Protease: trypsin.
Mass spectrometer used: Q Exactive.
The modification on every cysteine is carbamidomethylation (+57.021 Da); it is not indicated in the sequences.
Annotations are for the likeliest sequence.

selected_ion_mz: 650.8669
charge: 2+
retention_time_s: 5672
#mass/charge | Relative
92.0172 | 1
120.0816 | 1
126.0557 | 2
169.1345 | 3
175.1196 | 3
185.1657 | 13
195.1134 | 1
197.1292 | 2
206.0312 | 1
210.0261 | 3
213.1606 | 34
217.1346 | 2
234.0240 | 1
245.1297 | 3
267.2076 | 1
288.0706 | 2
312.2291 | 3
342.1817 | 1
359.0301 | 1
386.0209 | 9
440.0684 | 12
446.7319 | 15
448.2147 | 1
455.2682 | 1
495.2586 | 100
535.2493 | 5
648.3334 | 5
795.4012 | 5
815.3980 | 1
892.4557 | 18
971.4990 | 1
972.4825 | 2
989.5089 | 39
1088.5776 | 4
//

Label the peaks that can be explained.
- 175.1196: y1+
- 448.2147: y4+
- 535.2493: y5+
- 648.3334: y6+
- 795.4012: y7+
- 892.4557: y8+
- 446.7319: y8++
- 989.5089: y9+
- 495.2586: y9++
- 1088.5776: y10+
- 213.1606: b2+
- 312.2291: b3+
- 971.4990: y9-H2O+
- 972.4825: y9-NH3+
- 185.1657: a2+
- 169.1345: internal VP-CO
- 195.1134: internal PP
- 197.1292: internal VP
- 217.1346: internal PF-CO
- 245.1297: internal PF
- 342.1817: internal PPF
- 455.2682: internal PPFI
- 120.0816: imm. F

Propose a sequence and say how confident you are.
{"VLVPPFISSGER": "secure, 99%"}